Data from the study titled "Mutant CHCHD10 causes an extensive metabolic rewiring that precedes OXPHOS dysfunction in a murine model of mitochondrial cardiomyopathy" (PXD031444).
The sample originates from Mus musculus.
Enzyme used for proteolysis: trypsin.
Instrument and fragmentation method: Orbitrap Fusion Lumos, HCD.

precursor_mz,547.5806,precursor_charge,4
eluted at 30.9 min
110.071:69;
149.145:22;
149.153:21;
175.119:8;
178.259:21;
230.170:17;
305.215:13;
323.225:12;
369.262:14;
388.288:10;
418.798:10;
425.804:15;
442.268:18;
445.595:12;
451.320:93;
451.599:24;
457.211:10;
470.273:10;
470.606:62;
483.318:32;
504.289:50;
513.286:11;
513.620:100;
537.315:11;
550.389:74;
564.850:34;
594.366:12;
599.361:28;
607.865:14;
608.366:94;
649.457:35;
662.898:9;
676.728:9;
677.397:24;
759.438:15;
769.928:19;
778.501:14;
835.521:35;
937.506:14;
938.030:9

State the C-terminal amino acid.
The residue is lysine (K).

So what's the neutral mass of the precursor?
2186.293 Da; that is (m/z − 1.00728) times 4.

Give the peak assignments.
y1 451.32
y2 550.39
y3 649.46
y4 778.50
y5 835.52
b1^2 369.26
b2^2 418.80
b3^2 483.32
b4^2 564.85
b5^2 608.37
b6^3 451.60
b7^3 470.61
b8^2 769.93
b8^3 513.62
b5-18^2 599.36
imm H 110.07
whole tag 305.22

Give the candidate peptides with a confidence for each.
{"(+304.21)-K(+304.21)VEYSHGEVVK(+304.21)": "almost certain"}

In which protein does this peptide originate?
Complement factor H (Cfh, P06909), residues 645 to 655.

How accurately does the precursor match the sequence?
Theory gives m/z 547.5793; the error is then +2.4 ppm.

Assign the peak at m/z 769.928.
The peak at m/z 769.928 is assigned to b8^2, which represents the first 8 residues (KVEYSHGE), charge 2+.